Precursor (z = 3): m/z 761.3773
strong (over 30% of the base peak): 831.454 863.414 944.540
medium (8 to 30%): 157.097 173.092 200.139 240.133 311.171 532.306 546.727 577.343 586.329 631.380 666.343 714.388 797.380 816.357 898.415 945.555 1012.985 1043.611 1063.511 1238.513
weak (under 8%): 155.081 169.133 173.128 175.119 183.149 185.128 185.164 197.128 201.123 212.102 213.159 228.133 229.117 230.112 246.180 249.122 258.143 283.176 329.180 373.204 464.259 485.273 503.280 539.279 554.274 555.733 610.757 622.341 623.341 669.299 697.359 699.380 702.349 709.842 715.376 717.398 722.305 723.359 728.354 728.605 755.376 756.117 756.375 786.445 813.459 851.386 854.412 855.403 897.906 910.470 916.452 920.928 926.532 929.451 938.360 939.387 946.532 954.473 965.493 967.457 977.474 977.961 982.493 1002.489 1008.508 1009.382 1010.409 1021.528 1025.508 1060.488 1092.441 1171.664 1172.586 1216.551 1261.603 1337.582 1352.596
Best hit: GVTALDPRANDFDLMYEQVK (prob. 99%)
Modifications: none | Theoretical neutral mass: 2281.1049 Da | Error: +2.3 ppm | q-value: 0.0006 | Observed mass: 2281.110 Da | Residues the ladder does not order: G1-V2, P7-D13, E17-Q18, V19-K20
Fragment assignments: 246.180 = y2, 503.280 = y4, 666.343 = y5, 797.380 = y6, 910.470 = y7, 863.414 = y14^2, 920.928 = y15^2, 977.474 = y16^2, 1012.985 = y17^2, 1063.511 = y18^2, 157.097 = b2, 258.143 = b3, 329.180 = b4, 485.273 = y4-H2O, 854.412 = y14-H2O^2, 240.133 = b3-H2O, 311.171 = b4-H2O, 539.279 = b6-H2O, 755.376 = p-H2O^3

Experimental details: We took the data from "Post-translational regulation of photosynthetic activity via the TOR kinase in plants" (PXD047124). Organism of origin: Nicotiana benthamiana. Sample conditions: material: leaf; treatment: vehicle (DMSO). The proteins underwent trypsin digestion. Fragmentation was carried out by HCD, with Q Exactive as the instrument.